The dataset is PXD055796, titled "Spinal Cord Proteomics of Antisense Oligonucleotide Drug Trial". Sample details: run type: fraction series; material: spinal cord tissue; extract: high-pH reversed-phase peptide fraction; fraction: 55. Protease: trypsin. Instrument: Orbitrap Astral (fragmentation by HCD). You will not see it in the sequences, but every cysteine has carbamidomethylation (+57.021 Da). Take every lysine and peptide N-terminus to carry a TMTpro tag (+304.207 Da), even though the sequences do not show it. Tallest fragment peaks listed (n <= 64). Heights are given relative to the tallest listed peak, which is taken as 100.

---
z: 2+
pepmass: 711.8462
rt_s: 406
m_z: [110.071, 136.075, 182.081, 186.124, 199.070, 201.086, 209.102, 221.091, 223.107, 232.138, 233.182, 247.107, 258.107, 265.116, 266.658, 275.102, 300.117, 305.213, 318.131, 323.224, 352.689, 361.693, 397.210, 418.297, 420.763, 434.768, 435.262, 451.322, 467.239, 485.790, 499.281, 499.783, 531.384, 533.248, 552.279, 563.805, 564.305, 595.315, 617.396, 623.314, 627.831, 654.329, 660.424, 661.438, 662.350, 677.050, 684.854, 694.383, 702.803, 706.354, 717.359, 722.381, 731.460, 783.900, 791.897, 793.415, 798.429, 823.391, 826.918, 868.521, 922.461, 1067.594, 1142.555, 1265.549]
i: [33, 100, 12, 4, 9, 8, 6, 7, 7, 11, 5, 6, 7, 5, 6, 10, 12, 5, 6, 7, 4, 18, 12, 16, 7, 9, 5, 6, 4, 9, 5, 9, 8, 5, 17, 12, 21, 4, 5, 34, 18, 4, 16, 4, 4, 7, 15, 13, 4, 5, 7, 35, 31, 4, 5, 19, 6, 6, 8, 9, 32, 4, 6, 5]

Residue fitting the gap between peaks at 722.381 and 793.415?
Delta = 71.034; match: alanine (A) (residue mass 71.037).

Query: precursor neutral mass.
Using (m/z − 1.00728) × 2, the mass is 1421.678 Da.

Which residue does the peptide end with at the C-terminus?
Tyrosine, i.e. Y.

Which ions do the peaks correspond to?
182.08  y1+
552.28  b2+
623.31  b3+
722.38  b4+
793.42  b5+
922.46  b6+
1142.56  b8+
595.32  a3+
694.38  a4+
136.08  immonium Y
305.21  intact tag

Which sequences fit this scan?
SCAVAEYGVY
Confidence: 99%